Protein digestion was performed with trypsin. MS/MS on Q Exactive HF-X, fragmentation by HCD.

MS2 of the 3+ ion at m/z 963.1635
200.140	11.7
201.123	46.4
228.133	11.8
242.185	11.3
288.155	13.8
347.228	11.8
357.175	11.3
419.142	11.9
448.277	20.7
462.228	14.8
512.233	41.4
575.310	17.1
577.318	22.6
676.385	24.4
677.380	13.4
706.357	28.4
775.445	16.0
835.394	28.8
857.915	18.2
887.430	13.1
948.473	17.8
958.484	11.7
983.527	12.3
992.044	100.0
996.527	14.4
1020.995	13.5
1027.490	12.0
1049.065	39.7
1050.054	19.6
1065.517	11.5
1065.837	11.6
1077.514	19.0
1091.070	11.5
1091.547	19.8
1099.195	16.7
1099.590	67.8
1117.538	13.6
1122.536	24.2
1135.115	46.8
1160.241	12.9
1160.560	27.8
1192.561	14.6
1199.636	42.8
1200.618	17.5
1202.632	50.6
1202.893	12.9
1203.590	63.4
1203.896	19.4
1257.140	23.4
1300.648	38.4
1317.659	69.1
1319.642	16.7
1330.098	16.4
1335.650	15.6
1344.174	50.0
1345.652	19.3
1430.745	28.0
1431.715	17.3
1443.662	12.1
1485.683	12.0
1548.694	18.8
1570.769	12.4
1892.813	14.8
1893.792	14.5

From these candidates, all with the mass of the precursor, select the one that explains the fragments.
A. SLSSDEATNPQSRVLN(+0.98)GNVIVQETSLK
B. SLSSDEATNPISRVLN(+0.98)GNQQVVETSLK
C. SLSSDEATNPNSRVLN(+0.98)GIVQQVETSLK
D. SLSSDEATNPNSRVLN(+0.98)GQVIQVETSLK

Answer: B
b and y ions matched to peaks: 13 for A, 17 for B, 14 for C and 14 for D.

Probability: 98%
Peaks accounted for:
992.044: y18++
1317.659: y12
1099.590: y20++
1202.632: y11
1344.174: y25++
1135.115: y21++
201.123: b2
1199.636: y22++
1049.065: y19++
1300.648: y24++
1430.745: y13
676.385: y6
1257.140: y23++
577.318: y5
448.277: y4
1335.650: y25-NH3++
288.155: b3
983.527: y18-NH3++
419.142: int. SSDE
347.228: y3
228.133: int. QV
200.140: int. QV-CO
1091.070: y20-NH3++
242.185: y2-H2O
357.175: b4-H2O